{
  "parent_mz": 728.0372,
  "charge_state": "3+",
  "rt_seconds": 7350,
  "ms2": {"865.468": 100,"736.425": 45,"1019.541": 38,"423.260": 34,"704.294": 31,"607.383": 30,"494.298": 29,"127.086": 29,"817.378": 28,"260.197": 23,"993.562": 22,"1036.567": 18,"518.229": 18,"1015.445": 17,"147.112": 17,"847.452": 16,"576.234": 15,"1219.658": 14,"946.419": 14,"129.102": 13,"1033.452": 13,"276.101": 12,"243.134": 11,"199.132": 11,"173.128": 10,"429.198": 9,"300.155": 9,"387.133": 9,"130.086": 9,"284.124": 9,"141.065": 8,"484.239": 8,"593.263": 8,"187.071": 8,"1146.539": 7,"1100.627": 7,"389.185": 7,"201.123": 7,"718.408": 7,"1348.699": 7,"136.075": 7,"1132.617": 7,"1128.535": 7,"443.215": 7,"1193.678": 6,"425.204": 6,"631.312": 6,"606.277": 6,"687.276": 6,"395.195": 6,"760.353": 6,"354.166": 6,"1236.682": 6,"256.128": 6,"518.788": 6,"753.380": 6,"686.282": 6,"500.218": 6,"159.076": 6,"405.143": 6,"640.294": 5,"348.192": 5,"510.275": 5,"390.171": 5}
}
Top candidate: ADLEM(+15.99)QIESLK(+43.01)EELAYLK (90%)
Modified residues: oxidation on M5 and carbamylation on K11
Elemental formula: C95H156N22O34S
Precursor mass error: +1.0 ppm
Intensity explained: 81%
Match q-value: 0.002
Protein: Keratin, type I cytoskeletal 14 (KRT14, P02533)
Species: Homo sapiens
Stretches of unproven order: A1-D2
Fragment ions:
* 147.112 = y1
* 260.197 = y2
* 423.260 = y3
* 494.298 = y4
* 607.383 = y5
* 736.425 = y6
* 865.468 = y7
* 1036.567 = y8
* 518.788 = y8++
* 1236.682 = y10
* 187.071 = b2
* 300.155 = b3
* 429.198 = b4
* 576.234 = b5
* 704.294 = b6
* 817.378 = b7
* 946.419 = b8
* 1033.452 = b9
* 1146.539 = b10
* 129.102 = y1-H2O
* 130.086 = y1-NH3
* 718.408 = y6-H2O
* 847.452 = y7-H2O
* 1019.541 = y8-NH3
* 510.275 = y8-NH3++
* 1132.617 = y9-NH3
* 1219.658 = y10-NH3
* 1348.699 = y11-NH3
* 640.294 = b6-CH4SO
* 686.282 = b6-H2O
* 753.380 = b7-CH4SO
* 1015.445 = b9-H2O
* 1128.535 = b10-H2O
* 159.076 = a2
* 173.128 = SL-CO internal
* 201.123 = SL internal
* 243.134 = LE internal
* 276.101 = M(+15.99)Q internal
* 348.192 = LAY internal
* 387.133 = EM(+15.99)Q-H2O internal
* 389.185 = M(+15.99)QI internal
* 390.171 = LEM(+15.99) internal
* 405.143 = EM(+15.99)Q internal
* 443.215 = EELA internal
* 518.229 = LEM(+15.99)Q internal
* 136.075 = immonium Y

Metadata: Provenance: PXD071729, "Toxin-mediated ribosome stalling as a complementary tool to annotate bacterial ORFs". organism=Mycobacterium tuberculosis H37Rv. Proteolysis: trypsin. Tandem mass spectra were obtained on Orbitrap Eclipse.